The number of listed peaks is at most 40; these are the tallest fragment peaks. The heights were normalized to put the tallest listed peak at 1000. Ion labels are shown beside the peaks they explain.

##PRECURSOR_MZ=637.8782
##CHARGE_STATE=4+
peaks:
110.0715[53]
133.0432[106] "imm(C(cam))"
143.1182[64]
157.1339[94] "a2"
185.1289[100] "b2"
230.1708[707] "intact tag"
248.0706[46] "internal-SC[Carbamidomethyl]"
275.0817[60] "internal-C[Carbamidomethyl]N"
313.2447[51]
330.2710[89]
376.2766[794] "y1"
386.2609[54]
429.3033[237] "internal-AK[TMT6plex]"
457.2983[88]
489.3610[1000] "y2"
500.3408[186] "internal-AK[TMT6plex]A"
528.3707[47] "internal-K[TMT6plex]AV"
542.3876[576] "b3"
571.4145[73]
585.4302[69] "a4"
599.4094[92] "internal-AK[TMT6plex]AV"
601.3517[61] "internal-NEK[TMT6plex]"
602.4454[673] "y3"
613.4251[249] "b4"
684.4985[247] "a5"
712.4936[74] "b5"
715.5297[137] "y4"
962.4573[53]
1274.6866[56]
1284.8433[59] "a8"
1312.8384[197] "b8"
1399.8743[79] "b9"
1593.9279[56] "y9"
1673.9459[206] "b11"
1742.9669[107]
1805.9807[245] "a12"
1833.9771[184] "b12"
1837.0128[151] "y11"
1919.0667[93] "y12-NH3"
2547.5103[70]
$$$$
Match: IAK[TMT6plex]AVNEK[TMT6plex]SC[Carbamidomethyl]NC[Carbamidomethyl]LLLK[TMT6plex] (confidence 99%)
Formula: C103[13C]12H201N26[15N]3O30S2
Backbone bonds with an ion: 12 of 15
Protein match: Alpha-enolase (ENO1, P06733)
Position in protein: 328-343
Protein's organism: Homo sapiens
Neutral mass: 2547.484 Da

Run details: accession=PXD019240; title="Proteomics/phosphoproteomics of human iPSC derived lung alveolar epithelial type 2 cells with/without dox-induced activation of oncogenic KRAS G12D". Organism(s): Homo sapiens. Conditions of this sample: strain: iPSC line with NKX2-1 GFP and SFTPC tdTomato reporters; material: iPSC-derived alveolar epithelial type 2 cells; genotype: doxycycline-inducible KRAS G12D in AAVS1; extract: whole proteome; tmt mix: doxycycline vs vehicle. The enzyme used for digestion was trypsin. The experiment used Q Exactive HF-X as its mass spectrometer. Where isotope peaks gave a fragment's charge, it was converted to its singly charged m/z.